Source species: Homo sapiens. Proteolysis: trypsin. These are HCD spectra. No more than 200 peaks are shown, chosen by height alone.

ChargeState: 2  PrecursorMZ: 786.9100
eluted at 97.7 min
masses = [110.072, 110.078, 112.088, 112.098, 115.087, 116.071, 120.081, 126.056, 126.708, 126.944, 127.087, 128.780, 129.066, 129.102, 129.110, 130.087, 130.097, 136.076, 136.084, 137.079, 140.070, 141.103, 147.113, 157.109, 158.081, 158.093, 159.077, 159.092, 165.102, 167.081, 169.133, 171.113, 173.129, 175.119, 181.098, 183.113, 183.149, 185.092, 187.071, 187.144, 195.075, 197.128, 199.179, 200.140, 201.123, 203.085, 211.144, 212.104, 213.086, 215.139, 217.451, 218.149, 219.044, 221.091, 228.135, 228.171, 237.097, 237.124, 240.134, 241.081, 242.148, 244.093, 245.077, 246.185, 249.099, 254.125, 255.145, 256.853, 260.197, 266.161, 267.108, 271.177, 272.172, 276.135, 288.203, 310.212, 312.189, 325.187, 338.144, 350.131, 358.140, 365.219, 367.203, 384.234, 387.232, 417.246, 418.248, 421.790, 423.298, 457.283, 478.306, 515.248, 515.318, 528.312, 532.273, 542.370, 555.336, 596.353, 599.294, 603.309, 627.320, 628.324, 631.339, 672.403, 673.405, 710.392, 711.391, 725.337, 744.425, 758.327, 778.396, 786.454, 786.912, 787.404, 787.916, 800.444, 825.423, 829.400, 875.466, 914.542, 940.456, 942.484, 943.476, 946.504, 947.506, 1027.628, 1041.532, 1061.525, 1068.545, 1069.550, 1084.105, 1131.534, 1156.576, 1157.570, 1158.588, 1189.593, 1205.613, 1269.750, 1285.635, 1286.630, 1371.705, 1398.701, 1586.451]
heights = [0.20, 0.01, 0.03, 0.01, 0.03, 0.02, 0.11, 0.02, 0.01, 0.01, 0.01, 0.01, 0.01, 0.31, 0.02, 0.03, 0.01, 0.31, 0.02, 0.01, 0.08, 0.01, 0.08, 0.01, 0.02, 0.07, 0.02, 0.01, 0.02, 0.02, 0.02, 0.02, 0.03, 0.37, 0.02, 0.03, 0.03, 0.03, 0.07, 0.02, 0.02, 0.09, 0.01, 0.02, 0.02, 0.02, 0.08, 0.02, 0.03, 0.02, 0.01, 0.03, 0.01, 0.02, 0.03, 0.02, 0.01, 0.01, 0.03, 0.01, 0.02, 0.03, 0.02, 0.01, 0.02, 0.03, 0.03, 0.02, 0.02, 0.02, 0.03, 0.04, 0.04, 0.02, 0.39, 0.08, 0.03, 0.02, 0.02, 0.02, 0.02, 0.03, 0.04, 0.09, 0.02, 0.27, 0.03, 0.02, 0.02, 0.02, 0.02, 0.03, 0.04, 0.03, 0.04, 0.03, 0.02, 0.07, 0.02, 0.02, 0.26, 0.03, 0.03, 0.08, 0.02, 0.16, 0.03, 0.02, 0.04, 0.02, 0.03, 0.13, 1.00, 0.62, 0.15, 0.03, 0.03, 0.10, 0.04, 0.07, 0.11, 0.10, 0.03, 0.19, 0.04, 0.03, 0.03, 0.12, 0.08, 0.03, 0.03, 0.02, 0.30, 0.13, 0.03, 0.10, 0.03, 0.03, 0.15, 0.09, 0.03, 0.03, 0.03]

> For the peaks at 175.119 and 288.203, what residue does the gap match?
The interval measures 113.084 and matches leucine or isoleucine (L/I), residue mass 113.084.

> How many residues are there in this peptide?
It has 13 residues.

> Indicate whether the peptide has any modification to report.
No modification to report.

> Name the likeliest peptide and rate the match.
LNRQDAMLVDELR
Reliability: 0.99

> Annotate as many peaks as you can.
imm. R-NH3 112.09, y(1)-H2O 157.11, y(1)-NH3 158.09, int DA-CO 159.08, y(1) 175.12, int DA 187.07, a(2) 200.14, int AM 203.09, b(2) 228.14, int QD 244.09, int DE 245.08, y(2)-NH3 271.18, y(2) 288.20, b(3)-NH3 367.20, b(3) 384.23, y(3) 417.25, y(3)+i 418.25, y(4)-NH3 515.25, y(4) 532.27, b(5) 627.32, b(5)+i 628.32, y(5) 631.34, y(6) 744.43, parent-NH3^2 778.40, parent^2 786.91, b(7) 829.40, y(7) 875.47, b(8) 942.48, y(8) 946.50, y(8)+i 947.51, y(9) 1061.53, b(10) 1156.58, b(10)+i 1157.57, y(10) 1189.59, b(11) 1285.64, b(11)+i 1286.63, b(12) 1398.70

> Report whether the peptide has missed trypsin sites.
The peptide has 1, after R3.

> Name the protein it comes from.
Eosinophil peroxidase (EPX, P11678), residues 529 to 541.

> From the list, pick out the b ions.
b2, b3, b5, b7, b8, b10, b11 and b12.